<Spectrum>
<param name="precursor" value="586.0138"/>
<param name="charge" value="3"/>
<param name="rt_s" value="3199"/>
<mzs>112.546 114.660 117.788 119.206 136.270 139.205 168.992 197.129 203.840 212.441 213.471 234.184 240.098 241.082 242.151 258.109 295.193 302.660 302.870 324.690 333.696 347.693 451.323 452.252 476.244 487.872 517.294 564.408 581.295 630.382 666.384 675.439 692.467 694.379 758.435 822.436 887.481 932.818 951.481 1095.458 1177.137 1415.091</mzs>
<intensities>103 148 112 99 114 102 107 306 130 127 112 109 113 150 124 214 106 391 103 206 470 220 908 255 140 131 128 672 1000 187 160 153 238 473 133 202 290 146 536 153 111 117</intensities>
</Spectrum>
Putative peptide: (+304.21)-M(+15.99)ELQEIQLK(+304.21)
Chance of being right: 50%
Close rivals: (+304.21)-M(+15.99)EIQEIQLK(+304.21) (prob. 50%)
The sequence fits with Ile and with Leu.
Observed mass: 1755.020 Da
Identified fragments (best match):
- 581.30: b2
- 451.32: y1
- 564.41: y2
- 951.48: b5
- 694.38: b3
- 887.48: b5-CH4SO
- 452.25: b1
- 692.47: y3
- 258.11: QE internal
- 822.44: b4
- 630.38: b3-CH4SO
- 666.38: a3
- 675.44: y3-NH3
- 758.44: b4-CH4SO
- 517.29: b2-CH4SO
- 242.15: LQ internal
- 240.10: QE-H2O internal

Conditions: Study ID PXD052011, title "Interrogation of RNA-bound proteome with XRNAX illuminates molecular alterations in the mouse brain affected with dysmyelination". This sample is of Mus musculus origin. Experimental condition: material: whole brain. Proteins were subjected to digestion with trypsin. The mass spectrometer used was Q Exactive HF-X, with HCD as the fragmentation method.